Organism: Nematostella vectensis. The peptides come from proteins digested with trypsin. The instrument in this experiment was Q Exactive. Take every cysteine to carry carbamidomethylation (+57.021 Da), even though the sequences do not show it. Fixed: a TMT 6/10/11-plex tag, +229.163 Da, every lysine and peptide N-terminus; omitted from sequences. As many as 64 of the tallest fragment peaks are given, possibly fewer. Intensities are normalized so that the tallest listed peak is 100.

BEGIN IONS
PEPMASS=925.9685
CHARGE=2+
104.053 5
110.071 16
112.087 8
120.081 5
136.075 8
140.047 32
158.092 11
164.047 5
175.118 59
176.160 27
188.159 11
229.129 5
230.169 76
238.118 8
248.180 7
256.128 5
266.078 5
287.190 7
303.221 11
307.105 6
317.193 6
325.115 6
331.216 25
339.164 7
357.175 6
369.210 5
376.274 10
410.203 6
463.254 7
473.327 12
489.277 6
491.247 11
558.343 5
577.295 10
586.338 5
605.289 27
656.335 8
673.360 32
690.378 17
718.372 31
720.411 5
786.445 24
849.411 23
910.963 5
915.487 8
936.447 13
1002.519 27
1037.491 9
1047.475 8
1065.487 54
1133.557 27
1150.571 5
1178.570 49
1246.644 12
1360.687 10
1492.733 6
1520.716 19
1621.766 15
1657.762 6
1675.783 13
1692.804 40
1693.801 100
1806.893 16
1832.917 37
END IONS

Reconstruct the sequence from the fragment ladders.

At charge 2+, a precursor m/z of 925.9685 gives a neutral mass of 1849.922 Da.

y ladder (C-terminus first), start = water + proton (19.018):
y1 175.118: +156.100 = R
y3 317.193: +142.075 = a gap consistent with A + A
y5 489.277: +172.084 = a gap, perhaps A + T
y7 673.360: +184.083 = a gap, perhaps P + S
y8 786.445: +113.085 = L/I
y9 915.487: +129.042 = E
y10 1002.519: +87.032 = S
y11 1133.557: +131.038 = M
y12 1246.644: +113.087 = L/I
y13 1360.687: +114.043 = N
y14 1520.716: +160.029 = C(+57.02)
Final y -> MH+: 330.21 = T with the terminal +229.16

From a start of one proton (1.007), the b ions read from the N-terminal end:
b1 331.216: +330.209 = T with the terminal +229.16
b2 491.247: +160.031 = C(+57.02)
b3 605.289: +114.042 = N
b4 718.372: +113.083 = L/I
b5 849.411: +131.039 = M
b6 936.447: +87.036 = S
b7 1065.487: +129.040 = E
b8 1178.570: +113.083 = L/I

That gives TCNLMSEL{184.083}{172.084}{142.075}R; these steps do not settle the rest. Leu and Ile weigh the same, so both are written L.

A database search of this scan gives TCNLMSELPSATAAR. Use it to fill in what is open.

Gap 184.083 -> PS (184.085)
Gap 172.084 -> AT (172.085)
Gap 142.075 -> AA (142.074)
The whole peptide comes to 1849.923 Da, against 1849.922 measured.

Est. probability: 99%
Matched peaks: 230.17 [intact tag], 175.12 [y1], 1065.49 [b7], 1178.57 [b8], 673.36 [y7], 718.37 [b4], 1002.52 [y10], 605.29 [b3], 1133.56 [y11], 331.22 [b1], 786.45 [y8], 849.41 [b5], 1520.72 [y14], 690.38 [a4], 936.45 [b6], 1246.64 [y12], 158.09 [y1-NH3], 303.22 [a1], 491.25 [b2], 577.30 [a3], 1360.69 [y13], 1037.49 [a7], 238.12 [internal-PSA-H2O], 112.09 [imm(R-NH3)], 656.34 [y7-NH3], 1047.48 [b7-H2O], 915.49 [y9], 463.25 [a2], 489.28 [y5], 357.18 [internal-PSAT], 317.19 [y3], 104.05 [imm(M)], 1150.57 [a8], 256.13 [internal-PSA], 229.13 [y2-NH3], 369.21 [internal-LPSA]